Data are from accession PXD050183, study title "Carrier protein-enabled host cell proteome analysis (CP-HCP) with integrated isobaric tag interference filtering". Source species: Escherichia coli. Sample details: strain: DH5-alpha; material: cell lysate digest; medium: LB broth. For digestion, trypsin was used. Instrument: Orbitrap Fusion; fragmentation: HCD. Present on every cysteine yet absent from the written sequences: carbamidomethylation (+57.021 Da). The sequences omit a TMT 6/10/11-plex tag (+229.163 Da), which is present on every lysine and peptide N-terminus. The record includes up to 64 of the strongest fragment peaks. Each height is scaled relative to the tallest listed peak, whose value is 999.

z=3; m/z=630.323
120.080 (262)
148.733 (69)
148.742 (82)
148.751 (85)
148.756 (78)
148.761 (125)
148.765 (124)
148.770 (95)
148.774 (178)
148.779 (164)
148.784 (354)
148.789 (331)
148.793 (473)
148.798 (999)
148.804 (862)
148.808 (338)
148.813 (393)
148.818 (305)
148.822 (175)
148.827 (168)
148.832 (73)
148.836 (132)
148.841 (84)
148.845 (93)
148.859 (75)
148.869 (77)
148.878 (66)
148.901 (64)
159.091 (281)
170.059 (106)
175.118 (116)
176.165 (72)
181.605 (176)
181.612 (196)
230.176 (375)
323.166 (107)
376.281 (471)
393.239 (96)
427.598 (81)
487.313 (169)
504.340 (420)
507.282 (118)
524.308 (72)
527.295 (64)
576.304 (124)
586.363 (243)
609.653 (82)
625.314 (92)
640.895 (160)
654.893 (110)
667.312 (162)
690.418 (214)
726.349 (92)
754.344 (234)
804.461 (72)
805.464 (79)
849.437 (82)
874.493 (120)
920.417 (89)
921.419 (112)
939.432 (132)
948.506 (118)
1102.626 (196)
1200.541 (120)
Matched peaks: {"376.281": "y1 +K", "504.340": "y2 +Q", "690.418": "y3 +W", "804.461": "y4 +N", "393.239": "b1 +Y", "507.282": "b2 +N", "667.312": "b3 +C", "754.344": "b4 +S", "487.313": "y2-NH3", "920.417": "b6-H2O", "921.419": "b6-NH3", "726.349": "a4", "120.080": "imm(F)", "159.091": "imm(W)"}
Best hit: YNCSPSFNWQK
Posterior probability: 0.99
Could also be: -
Modifications: only the fixed ones | Formula: C80[13C]8H127N19[15N]2O23S | Explained intensity: 24% | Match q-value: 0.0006 | Source protein: Isocitrate lyase (aceA, P0A9G6) | Observed mass: 1887.947 Da | Order not fixed by the main ion series: P5-F7